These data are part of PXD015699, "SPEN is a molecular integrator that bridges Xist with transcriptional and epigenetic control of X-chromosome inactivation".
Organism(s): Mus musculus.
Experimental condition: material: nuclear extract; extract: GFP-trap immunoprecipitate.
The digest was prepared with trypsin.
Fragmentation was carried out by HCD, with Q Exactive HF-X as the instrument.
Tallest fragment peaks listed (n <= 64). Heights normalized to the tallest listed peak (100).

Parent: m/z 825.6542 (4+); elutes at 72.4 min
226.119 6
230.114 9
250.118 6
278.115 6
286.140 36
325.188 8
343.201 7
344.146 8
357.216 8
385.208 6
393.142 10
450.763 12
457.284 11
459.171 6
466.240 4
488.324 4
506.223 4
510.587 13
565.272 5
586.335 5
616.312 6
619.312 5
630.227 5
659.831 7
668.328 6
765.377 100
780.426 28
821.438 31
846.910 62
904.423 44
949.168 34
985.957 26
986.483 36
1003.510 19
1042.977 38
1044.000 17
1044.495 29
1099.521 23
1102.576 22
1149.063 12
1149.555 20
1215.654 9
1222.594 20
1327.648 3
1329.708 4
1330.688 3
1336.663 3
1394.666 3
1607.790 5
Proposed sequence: GLDVEDVKFVINYDYPNSSEDYVHRIGR [90%]
Mods: none | Elemental formula: C147H219N39O48 | Error: -0.5 ppm | Protein match: Probable ATP-dependent RNA helicase DDX17 (Ddx17, Q501J6) | Residues: 402-429 | Taxon: Mus musculus | Measured neutral mass: 3298.588 Da | Order taken from the database: G1-D3, E5-K8, P16-N17, S19-D21, Y22-R28
Fragment assignments: 250.118 internal NY-CO | 278.115 internal NY | 286.140 b3 | 343.201 internal DVK | 344.146 internal DVE | 357.216 a4 | 385.208 b4 | 393.142 internal NYD | 450.763 y7++ | 459.171 internal DVED | 488.324 internal KFVI | 506.223 internal INYD | 510.587 y13+++ | 616.312 y10++ | 659.831 y11++ | 765.377 y13++ | 846.910 y14++ | 904.423 y15++ | 985.957 y16++ | 986.483 b9-NH3 | 1003.510 b9 | 1042.977 y17++ | 1099.521 y18++ | 1102.576 b10 | 1149.063 y19++ | 1215.654 b11 | 1222.594 y20++ | 1327.648 y22-NH3++ | 1329.708 b12 | 1607.790 b14